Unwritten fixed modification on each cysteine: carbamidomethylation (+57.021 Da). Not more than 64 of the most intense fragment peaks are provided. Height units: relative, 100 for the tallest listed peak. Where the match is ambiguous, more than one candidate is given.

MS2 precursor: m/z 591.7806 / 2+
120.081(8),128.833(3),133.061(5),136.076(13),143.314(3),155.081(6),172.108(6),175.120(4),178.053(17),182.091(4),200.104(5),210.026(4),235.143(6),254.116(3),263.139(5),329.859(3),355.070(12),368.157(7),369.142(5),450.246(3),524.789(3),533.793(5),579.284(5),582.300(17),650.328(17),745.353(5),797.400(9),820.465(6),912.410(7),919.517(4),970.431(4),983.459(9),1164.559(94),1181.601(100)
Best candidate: QAADFAEQFR
Match confidence: 0.99
Chemical formula: C52H75N15O17 | Theoretical neutral mass: 1181.5465 Da | Error: +0.1 ppm | Matched intensity: 23% | Backbone bonds with an ion: 7 of 9 | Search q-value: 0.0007 | Protein match: CDKN2AIP N-terminal-like protein (CDKN2AIPNL, Q96HQ2) | Location: 19-28 | Species: Homo sapiens | Measured neutral mass: 1181.547 Da | Residues the ladder does not order: Q1-A2, Q8-F9
Fragment assignments:
imm. F: 120.08
a2: 172.11
y1: 175.12
b2-H2O: 182.09
b2: 200.10
b3-NH3: 254.12
b4-H2O: 368.16
b4-NH3: 369.14
y3: 450.25
y4: 579.28
y5: 650.33
y6: 797.40
y7: 912.41
y8: 983.46

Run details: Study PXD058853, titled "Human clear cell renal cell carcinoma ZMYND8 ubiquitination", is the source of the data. Sample: Homo sapiens. Conditions of this sample: strain: HEK293T; material: cell lysate immunoprecipitate; genotype: overexpression of tagged ZMYND8, ubiquitin and SPOP. Digested with trypsin. The instrument in this experiment was LTQ Orbitrap Elite. Multiply charged fragments may be listed at their singly charged m/z, since the data were charge-deconvoluted.